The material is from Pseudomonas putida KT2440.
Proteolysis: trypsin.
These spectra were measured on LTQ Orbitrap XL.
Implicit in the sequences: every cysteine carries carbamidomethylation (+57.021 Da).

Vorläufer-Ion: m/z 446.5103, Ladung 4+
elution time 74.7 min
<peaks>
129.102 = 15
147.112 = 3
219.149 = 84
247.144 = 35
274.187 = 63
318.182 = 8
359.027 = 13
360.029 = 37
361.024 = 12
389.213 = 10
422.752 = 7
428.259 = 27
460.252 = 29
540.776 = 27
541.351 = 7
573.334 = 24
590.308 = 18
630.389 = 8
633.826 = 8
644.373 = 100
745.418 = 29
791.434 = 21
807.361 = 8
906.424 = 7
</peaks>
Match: LRSALNGQVVDGGAGLKK (90%)
Modified residues: none | Elemental formula: C76H135N25O24 | Calculated monoisotopic mass: 1782.0112 Da | Mass error: +0.5 ppm | Explained intensity: 16% | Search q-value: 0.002 | Protein: DNA-directed RNA polymerase subunit beta (rpoB, Q88QP2) | Position in protein: 980-997 | Species: Pseudomonas putida | Measured neutral mass: 1782.012 Da | Order taken from the database: L1-A4, N6-V9, G12-K17
Assigned peaks: y1-H2O = 129.102, y1 = 147.112, y9(2+) = 422.752, b4 = 428.259, b5 = 541.351, y7 = 630.389, y8 = 745.418
Apparently also in the isolation window: VFAIANQK [z=2] - b2 = 247.144, b3 = 318.182, y3 = 389.213, y4 = 460.252, y5 = 573.334, y6 = 644.373, y7 = 791.434